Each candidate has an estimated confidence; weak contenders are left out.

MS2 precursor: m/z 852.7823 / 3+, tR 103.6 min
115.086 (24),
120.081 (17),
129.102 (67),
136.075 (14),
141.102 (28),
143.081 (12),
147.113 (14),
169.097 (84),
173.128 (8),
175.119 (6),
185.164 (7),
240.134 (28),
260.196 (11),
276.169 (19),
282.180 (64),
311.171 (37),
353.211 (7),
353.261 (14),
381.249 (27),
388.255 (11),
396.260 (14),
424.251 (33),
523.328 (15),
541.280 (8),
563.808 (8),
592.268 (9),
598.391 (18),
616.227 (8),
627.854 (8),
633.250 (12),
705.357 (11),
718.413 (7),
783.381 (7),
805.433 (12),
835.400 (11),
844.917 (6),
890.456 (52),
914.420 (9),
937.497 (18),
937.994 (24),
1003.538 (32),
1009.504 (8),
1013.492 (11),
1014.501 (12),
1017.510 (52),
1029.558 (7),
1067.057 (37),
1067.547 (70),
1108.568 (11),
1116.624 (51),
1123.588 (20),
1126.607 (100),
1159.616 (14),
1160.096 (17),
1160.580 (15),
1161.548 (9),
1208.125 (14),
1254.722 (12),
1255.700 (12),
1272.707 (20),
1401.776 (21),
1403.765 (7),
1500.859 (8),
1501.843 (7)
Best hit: AAPALVC(+57.02)GNAMVFKPSENTPLGALK [0.99]
Molecular formula: C113H186N30O33S2 | Calculated monoisotopic mass: 2555.3240 Da | Mass error: +0.4 ppm | Explained intensity: 48% | Backbone bonds with an ion: 14 of 24 | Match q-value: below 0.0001 | Neutral mass: 2555.325 Da | Order taken from the database: G8-V12, S16-T19, P20-L21, G22-A23
Matched peaks: {"1126.607": "y11", "129.102": "y1-H2O", "282.180": "internal PAL", "1017.510": "y19++", "311.171": "b4", "424.251": "b5", "240.134": "b3", "381.249": "internal PALV", "937.994": "y18++ M+1", "115.086": "a2", "1401.776": "y13", "1123.588": "y21++", "598.391": "y6", "937.497": "y18++", "120.081": "F immonium", "523.328": "b6", "147.113": "y1", "396.260": "a5", "143.081": "b2", "388.255": "y4", "260.196": "y2", "627.854": "y12++", "563.808": "y11++", "541.280": "internal PALVC(+57.02)", "1029.558": "y10"}

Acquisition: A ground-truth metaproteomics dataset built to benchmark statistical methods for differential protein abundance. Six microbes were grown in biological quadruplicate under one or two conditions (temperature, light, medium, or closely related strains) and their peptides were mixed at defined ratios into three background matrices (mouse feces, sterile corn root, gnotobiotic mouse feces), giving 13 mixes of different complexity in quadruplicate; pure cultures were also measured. Proteins were digested with trypsin. Acquisition details: instrument Orbitrap Exploris 480, fragmentation HCD.